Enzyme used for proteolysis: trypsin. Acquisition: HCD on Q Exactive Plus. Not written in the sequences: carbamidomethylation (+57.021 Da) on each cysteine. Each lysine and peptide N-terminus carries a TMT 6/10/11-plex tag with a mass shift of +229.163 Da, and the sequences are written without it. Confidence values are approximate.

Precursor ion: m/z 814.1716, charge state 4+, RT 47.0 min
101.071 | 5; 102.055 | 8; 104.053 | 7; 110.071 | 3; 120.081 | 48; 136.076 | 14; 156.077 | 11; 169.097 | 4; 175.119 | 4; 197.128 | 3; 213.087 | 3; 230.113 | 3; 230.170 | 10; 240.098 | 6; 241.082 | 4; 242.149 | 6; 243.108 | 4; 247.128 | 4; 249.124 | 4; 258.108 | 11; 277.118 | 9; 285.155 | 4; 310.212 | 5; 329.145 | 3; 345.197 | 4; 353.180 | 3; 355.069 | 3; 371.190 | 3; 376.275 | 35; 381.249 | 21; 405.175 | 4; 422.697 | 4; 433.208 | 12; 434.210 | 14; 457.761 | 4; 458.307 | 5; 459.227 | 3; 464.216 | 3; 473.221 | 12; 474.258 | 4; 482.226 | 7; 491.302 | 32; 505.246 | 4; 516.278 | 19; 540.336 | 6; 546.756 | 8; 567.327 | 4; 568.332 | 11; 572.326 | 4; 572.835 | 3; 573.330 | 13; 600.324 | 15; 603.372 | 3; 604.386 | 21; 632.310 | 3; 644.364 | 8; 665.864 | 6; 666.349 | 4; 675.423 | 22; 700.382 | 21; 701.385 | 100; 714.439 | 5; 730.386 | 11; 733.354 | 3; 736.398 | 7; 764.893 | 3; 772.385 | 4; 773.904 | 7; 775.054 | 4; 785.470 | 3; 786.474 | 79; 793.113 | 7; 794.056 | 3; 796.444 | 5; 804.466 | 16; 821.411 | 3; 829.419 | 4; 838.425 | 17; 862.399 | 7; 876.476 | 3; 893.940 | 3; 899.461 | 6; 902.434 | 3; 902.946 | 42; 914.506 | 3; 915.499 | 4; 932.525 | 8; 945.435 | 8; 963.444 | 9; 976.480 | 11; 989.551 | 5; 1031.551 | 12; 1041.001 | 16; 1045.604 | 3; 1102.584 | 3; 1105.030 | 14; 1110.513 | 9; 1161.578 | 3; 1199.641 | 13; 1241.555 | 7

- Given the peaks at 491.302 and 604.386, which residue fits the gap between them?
  The spacing comes out at 113.084. That corresponds to leucine or isoleucine (L/I), residue mass 113.084.

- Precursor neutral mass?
  3252.657 Da, obtained as 4 × (m/z − 1.00728).

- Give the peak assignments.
  F immonium 120.081 | b12++ 902.946 | y1 376.275 | y2 491.302 | y4 675.423 | y3 604.386 | b11++ 838.425 | b14++ 1041.001 | y5 804.466 | b15++ 1105.030 | b13++ 976.480 | b9++ 730.386 | intact tag 230.170 | E immonium 102.055 | y6 932.525 | b10++ 773.904 | b8++ 665.864 | Q immonium 101.071 | y6-H2O++ 457.761 | b11-H2O++ 829.419 | y6-NH3 915.499 | FEQ internal 405.175 | b6++ 572.835 | EQL internal 371.190 | y7 1045.604 | QEA internal 329.145 | b16++ 1161.578 | y6-H2O 914.506 | EQL-H2O internal 353.180 | b10-H2O++ 764.893 | b12-H2O++ 893.940

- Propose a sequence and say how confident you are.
  KELGEEGEESEEFEQLQEALDK
Match probability: 99%

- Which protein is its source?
  Lon protease (lon, A0A6P1ZFG2), residues 270 to 291.

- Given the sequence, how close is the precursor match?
  The error is +2.4 ppm, given a calculated m/z of 814.1696.

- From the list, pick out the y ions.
  y1, y2, y3, y4, y5, y6 and y7.

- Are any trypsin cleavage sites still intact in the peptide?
  1, namely after K1.